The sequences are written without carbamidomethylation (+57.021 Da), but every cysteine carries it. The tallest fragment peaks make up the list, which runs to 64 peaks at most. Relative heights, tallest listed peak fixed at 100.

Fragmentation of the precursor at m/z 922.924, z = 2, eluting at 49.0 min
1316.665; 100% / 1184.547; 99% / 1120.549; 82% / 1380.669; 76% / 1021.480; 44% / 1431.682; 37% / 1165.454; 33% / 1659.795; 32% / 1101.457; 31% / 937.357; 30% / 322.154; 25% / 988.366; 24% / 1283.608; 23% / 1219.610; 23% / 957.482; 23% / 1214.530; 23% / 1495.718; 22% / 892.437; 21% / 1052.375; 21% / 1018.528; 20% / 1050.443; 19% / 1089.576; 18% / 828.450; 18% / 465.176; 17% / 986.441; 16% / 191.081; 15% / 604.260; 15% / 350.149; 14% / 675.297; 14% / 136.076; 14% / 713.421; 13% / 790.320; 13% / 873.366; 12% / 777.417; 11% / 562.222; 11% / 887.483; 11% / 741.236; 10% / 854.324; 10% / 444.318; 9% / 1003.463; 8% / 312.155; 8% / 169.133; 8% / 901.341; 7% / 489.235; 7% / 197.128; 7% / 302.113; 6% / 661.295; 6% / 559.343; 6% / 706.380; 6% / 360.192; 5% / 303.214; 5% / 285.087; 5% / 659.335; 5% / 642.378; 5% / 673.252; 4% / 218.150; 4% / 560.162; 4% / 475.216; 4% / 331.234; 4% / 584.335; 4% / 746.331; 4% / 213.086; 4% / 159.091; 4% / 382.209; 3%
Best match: YWDPVYEDAM[Oxidation]DLIAK
Confidence: 99%
PTMs: oxidation on M10; Share of listed intensity explained: 60%; Cleavages seen: 12 of 14; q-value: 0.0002; Protein match: Citrate synthase (PPAR00522_LOCUS15355, A0A6U0X887); Residues: 196-210; Order taken from the database: Y1-W2, A14-K15
Peak identities: 136.076 imm. Y | 159.091 imm. W | 218.150 y2 | 312.155 internal-DPV | 322.154 a2 | 331.234 y3 | 350.149 b2 | 360.192 internal-PVY | 444.318 y4 | 465.176 b3 | 475.216 internal-DPVY | 489.235 internal-PVYE | 559.343 y5 | 562.222 b4 | 604.260 internal-PVYED | 642.378 y6-CH4SO | 661.295 b5 | 675.297 internal-PVYEDA | 706.380 y6 | 713.421 y7-CH4SO | 777.417 y7 | 828.450 y8-CH4SO | 892.437 y8 | 957.482 y9-CH4SO | 1021.480 y9 | 1120.549 y10-CH4SO | 1184.547 y10 | 1219.610 y11-CH4SO | 1283.608 y11 | 1316.665 y12-CH4SO | 1380.669 y12

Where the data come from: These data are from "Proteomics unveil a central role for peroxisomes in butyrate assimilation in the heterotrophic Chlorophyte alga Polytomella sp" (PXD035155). Biological source: Polytomella sp. SAG 198.80. Total cell proteins stacked in 12% SDS-PAGE, in-gel trypsin digestion; nanoLC-MS/MS on Ultimate 3000 RSLCnano with C18 column (80 min gradient) and Q Exactive HF; label-free MS1 quantification. Proteolytic enzyme: trypsin. MS used: Q Exactive HF.